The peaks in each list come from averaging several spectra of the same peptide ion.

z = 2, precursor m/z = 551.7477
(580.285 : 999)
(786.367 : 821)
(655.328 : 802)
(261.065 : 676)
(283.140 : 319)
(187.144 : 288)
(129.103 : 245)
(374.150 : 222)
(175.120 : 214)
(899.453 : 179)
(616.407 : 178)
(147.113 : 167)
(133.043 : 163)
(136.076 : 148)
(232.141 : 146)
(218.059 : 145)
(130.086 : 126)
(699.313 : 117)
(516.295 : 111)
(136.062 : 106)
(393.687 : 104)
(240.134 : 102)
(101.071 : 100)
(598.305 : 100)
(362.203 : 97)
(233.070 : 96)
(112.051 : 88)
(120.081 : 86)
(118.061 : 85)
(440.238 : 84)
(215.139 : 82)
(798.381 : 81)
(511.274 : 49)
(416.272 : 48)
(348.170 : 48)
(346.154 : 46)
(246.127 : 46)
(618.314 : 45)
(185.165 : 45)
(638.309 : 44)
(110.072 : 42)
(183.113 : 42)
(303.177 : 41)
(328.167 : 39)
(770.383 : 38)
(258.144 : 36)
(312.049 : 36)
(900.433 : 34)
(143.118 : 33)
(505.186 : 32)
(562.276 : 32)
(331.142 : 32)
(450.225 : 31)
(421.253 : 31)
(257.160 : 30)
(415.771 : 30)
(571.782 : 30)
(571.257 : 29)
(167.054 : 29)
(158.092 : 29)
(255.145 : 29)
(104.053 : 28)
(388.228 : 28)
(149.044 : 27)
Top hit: GC[+43.0058]IMGSAHQR
Conf.: 99%
Alternatives: none close
Formula: C42H71N17O14S2 | Calculated monoisotopic mass: 1101.4808 Da | Explained intensity: 32% | Source protein: Pyridoxal phosphate phosphatase YigL (yigL, P27848) | Protein positions: 228-237
Assigned peaks:
m/z 175.120: y1
m/z 303.177: y2
m/z 440.238: y3
m/z 511.274: y4
m/z 598.305: y5
m/z 655.328: y6
m/z 328.167: y6²⁺
m/z 786.367: y7
m/z 393.687: y7²⁺
m/z 899.453: y8
m/z 450.225: y8²⁺
m/z 505.186: b5
m/z 158.092: y1-NH3
m/z 101.071: immonium Q
m/z 104.053: immonium M
m/z 110.072: immonium H

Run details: Sample species: Escherichia coli. Fragmentation used: HCD.